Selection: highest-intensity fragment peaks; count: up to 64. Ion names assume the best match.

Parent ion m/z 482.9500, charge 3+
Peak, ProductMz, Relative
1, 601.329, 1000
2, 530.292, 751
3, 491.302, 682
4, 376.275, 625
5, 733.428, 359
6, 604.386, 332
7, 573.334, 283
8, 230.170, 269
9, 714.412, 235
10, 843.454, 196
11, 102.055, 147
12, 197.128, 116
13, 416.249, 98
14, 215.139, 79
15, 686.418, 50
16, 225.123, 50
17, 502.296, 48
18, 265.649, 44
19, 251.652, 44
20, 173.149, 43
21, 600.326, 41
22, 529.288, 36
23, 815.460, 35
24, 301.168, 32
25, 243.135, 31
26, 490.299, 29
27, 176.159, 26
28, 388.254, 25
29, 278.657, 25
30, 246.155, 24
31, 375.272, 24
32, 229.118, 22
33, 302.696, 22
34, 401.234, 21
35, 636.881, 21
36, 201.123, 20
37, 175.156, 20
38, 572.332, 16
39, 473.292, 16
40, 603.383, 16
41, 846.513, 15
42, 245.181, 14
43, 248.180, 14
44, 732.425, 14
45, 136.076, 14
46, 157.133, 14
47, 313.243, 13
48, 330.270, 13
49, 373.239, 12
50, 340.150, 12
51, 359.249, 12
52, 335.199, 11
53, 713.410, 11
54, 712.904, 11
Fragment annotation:
ion	m/z
imm. E	102.055
internal-LD-CO	201.123
internal-IE-CO	215.139
internal-IE-H2O	225.123
internal-LD	229.118
intact tag	230.170
internal-IE	243.135
y2(2+)	246.155
y3(2+)	302.696
y1-NH3	359.249
y1	376.275
a1	388.254
b1	416.249
y2-H2O	473.292
y2	491.302
a2	502.296
b2	530.292
a3	573.334
b3	601.329
y3	604.386
a4	686.418
b4	714.412
y4	733.428
a5	815.460
b5	843.454
y5	846.513
Candidates:
- [+229.1629]-WNAIELDK[+229.1629] - 0.99
Calculated mass: 1445.8284 Da; Precursor error: -0.2 ppm; Share of listed intensity explained: 88%; Cleavages seen: 7 of 7; Observed mass: 1445.828 Da; Order taken from the database: none

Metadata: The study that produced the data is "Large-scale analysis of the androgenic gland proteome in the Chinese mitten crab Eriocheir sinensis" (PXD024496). Sampled organism(s): Eriocheir sinensis. Conditions of this sample: material: androgenic gland. The digest was prepared with trypsin. Acquired on Q Exactive HF with HCD.